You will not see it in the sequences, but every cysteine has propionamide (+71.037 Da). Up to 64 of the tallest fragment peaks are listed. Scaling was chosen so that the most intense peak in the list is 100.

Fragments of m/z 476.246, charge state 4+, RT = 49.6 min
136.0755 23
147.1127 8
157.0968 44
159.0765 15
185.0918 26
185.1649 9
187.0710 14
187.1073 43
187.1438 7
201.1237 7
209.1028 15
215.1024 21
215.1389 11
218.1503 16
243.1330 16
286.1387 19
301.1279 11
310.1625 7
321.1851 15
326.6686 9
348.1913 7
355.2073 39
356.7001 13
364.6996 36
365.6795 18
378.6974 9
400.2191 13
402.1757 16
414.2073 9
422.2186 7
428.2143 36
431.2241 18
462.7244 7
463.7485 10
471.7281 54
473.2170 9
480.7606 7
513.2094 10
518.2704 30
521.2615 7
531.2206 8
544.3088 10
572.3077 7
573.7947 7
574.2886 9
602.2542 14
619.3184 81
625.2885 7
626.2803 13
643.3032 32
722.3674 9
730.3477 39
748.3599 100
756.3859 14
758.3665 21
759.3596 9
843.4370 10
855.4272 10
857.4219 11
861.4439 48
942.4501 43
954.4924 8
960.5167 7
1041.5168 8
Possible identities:
#1 SPSKENIADVLETYHAK, 99%
Modified residues: none; Bond coverage: 12 of 16; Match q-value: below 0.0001; Protein: 3-hydroxyisobutyryl-CoA hydrolase, mitochondrial (HIBCH, Q2HJ73); Position in protein: 234-250; Protein's organism: Bos taurus; Observed mass: 1900.955 Da; Order taken from the database: S1-P2, S3-K4, E5-N6, A8-D9
Ions assigned: {"y6": 748.36, "y5": 619.32, "b9++": 471.73, "y7": 861.44, "a2": 157.10, "b9": 942.45, "int(DV-CO)": 187.11, "y6-H2O": 730.35, "y3": 355.21, "int(ENIA)": 428.21, "b6": 643.30, "y4": 518.27, "b2": 185.09, "imm(Y)": 136.08, "int(DV)": 215.10, "int(ADV)": 286.14, "y7++": 431.22, "y6-H2O++": 365.68, "int(LE)": 243.13, "y2": 218.15, "int(TYH)": 402.18, "int(HA)": 209.10, "int(AD-CO)": 159.08, "b7": 756.39, "int(AD)": 187.07, "b6-NH3": 626.28, "b4": 400.22, "int(LE-CO)": 215.14, "int(YH)": 301.13, "y7-H2O": 843.44, "b7++": 378.70, "int(ETYH)": 531.22, "b10": 1041.52, "y1": 147.11, "y8++": 480.76, "y5++": 310.16, "y7-H2O++": 422.22, "y8": 960.52, "y2-NH3": 201.12, "b9-H2O++": 462.72, "y10++": 573.79, "b10++": 521.26, "b6-H2O": 625.29}

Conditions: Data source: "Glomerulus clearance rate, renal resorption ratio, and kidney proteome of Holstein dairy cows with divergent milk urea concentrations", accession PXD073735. The sample derives from Bos taurus. Sample details: strain: German Holstein; material: kidney cortex and medulla; medium: total mixed ration, 15% crude protein. Digestion of the proteins employed trypsin. Instrument = Q Exactive HF.